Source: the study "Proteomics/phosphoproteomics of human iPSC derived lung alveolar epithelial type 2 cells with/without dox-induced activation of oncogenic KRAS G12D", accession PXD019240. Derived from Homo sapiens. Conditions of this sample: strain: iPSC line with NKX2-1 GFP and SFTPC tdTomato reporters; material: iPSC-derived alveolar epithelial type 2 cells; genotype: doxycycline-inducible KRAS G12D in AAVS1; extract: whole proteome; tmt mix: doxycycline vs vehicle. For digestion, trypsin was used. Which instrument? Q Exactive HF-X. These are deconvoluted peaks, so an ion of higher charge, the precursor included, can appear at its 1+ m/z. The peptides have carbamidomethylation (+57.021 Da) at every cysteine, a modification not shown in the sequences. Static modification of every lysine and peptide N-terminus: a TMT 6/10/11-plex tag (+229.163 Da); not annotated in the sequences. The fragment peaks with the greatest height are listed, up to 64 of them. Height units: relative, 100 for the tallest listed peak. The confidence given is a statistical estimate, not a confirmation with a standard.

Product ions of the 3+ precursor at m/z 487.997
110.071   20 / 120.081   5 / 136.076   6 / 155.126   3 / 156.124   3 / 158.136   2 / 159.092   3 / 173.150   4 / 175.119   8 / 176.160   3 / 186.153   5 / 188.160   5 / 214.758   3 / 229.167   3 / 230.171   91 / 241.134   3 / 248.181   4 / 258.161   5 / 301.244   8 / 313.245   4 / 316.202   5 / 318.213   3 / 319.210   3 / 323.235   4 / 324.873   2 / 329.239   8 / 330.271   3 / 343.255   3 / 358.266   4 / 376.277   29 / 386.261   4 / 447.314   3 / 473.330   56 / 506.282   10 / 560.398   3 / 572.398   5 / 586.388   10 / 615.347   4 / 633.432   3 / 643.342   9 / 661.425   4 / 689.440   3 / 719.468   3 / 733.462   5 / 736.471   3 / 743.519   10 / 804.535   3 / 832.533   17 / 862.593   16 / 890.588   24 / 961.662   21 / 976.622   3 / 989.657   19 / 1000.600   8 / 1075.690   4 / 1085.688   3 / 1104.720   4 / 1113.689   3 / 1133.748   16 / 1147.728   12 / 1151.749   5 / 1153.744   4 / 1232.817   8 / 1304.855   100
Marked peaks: 376.277 (y1+); 473.330 (y2+); 572.398 (y3+); 719.468 (y4+); 1133.748 (y6+); 329.239 (b1+); 386.261 (b2+); 743.519 (b3+); 890.588 (b4+); 989.657 (b5+); 301.244 (a1+); 358.266 (a2+); 862.593 (a4+); 961.662 (a5+); 661.425 (internal-GKFV); 120.081 (imm(F)); 230.171 (whole tag)
Plausible peptides: {"VGKFVPK": "99%"}
PTMs: only the fixed ones
Formula: C62[13C]12H123N12[15N]3O14
Share of listed intensity explained: 49%
Backbone bonds with an ion: 6 of 6
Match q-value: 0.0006
Stretches of unproven order: none